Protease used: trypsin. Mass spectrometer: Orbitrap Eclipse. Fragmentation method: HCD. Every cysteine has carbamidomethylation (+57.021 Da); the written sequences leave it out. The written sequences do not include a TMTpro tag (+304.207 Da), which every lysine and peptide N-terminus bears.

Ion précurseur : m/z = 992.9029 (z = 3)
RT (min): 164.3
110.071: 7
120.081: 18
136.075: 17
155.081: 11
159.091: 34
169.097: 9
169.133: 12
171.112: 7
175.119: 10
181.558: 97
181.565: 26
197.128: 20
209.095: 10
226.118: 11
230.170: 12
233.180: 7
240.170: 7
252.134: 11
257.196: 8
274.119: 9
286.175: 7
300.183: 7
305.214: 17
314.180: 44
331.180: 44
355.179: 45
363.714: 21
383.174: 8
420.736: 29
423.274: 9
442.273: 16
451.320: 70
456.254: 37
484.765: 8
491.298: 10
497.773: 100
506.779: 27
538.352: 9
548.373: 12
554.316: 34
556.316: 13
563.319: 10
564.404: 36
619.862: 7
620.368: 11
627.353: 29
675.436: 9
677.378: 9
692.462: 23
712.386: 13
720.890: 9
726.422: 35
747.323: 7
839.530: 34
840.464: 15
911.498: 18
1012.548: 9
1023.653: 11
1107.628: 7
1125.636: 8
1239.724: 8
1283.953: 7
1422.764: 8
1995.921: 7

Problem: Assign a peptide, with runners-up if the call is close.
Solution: HNAVNATLIDSWVDIAIFQLK (very high)

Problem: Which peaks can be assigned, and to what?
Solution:
451.320	y1
564.404	y2
692.462	y3
839.530	y4
1023.653	y6
442.273	b1
556.316	b2
627.353	b3
314.180	b3^2
726.422	b4
363.714	b4^2
840.464	b5
420.736	b5^2
911.498	b6
456.254	b6^2
1012.548	b7
506.779	b7^2
1125.636	b8
563.319	b8^2
619.862	b9^2
677.378	b10^2
720.890	b11^2
675.436	y3-NH3
497.773	b7-H2O^2
1107.628	b8-H2O
554.316	b8-H2O^2
1422.764	b11-H2O
171.112	AV internal
274.119	SW internal
286.175	ATL internal
110.071	H immonium
120.081	F immonium
159.091	W immonium
305.214	intact tag
620.368	b9^2 iso1

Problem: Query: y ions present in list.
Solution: y1, y2, y3, y4 and y6.

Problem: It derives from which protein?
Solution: Aminoacyl tRNA synthase complex-interacting multifunctional protein 2 (AIMP2, Q13155), residues 225 to 245.